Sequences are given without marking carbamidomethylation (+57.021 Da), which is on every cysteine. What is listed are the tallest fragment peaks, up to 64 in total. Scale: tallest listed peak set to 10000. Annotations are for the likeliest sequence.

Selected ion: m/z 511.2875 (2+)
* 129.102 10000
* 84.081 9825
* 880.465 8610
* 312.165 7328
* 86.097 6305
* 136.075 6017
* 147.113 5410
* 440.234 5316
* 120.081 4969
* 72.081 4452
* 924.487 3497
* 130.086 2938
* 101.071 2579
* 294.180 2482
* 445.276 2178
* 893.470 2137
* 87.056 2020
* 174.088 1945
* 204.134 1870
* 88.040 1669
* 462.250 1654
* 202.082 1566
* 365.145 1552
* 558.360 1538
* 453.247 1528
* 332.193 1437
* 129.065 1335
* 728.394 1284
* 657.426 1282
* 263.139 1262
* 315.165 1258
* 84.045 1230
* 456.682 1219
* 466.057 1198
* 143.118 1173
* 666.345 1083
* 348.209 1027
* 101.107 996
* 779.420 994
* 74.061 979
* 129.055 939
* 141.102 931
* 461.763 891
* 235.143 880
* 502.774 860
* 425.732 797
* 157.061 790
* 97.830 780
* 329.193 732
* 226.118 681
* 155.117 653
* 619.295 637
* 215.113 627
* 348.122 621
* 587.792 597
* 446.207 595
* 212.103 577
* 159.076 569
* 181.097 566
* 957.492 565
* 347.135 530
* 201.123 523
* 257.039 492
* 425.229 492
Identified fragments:
84.081 → imm. K-NH3
86.097 → imm. L/I
87.056 → imm. N
88.040 → imm. D
101.107 → a1
120.081 → imm. F
129.102 → y1-H2O
130.086 → y1-NH3
147.113 → y1
226.118 → b2-NH3
294.180 → y2
315.165 → int. NIS
502.774 → prec-NH3^2
666.345 → y6
728.394 → b7
779.420 → y7
893.470 → y8
Leading candidate: KNISLGDFK - high, 99%
Calculated mass: 1020.5604 Da
Mass error: +0.1 ppm
Matched intensity: 41%
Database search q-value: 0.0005
Observed mass: 1020.560 Da

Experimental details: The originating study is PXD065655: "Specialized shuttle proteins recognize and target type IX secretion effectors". Sampled organism(s): Flavobacterium johnsoniae. Sample conditions: strain: CJ1827 (streptomycin-resistant derivative of ATCC 17061); material: cell lysate; medium: Casitone Yeast Extract (CYE); extract: anti-GFP co-immunoprecipitation after DSSO cross-linking. enzyme=trypsin. Mass spectrometer used: Q Exactive Plus. Where isotope peaks gave a fragment's charge, it was converted to its singly charged m/z.